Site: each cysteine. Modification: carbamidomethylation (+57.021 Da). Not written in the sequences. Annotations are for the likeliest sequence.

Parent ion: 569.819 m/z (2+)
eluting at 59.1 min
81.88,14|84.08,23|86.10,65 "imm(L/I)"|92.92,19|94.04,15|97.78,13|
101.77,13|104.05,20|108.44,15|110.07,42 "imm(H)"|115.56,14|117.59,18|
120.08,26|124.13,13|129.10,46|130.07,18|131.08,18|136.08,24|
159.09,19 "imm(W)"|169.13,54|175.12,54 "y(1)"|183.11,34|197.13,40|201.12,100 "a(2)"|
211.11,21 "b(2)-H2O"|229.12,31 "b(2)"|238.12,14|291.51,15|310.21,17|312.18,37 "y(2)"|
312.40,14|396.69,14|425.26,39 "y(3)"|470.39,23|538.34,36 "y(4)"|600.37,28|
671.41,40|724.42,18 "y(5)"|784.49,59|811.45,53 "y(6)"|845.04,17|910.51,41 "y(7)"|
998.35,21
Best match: EVVSWLLHR
ID confidence: almost certain, 99%
Molecular formula: C53H83N15O13 | Monoisotopic mass: 1137.6295 Da | Intensity explained: 44% | Backbone bonds with an ion: 7 of 8 | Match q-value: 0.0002 | Protein's organism: Nitrospira moscoviensis | Observed mass: 1137.623 Da

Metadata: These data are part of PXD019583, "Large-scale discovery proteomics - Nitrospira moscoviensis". The biological material was derived from Nitrospira moscoviensis. Experimental condition: run type: fraction series; strain: M-1; genome: NZ_CP011801.1; material: cells; medium: NOB mineral salts medium with nitrite; setting: membrane bioreactor, steady state; extract: soluble protein fraction, high pH reversed-phase fractionated; fraction: high pH fraction 7. Digestion enzyme: trypsin. Data were collected on Q Exactive.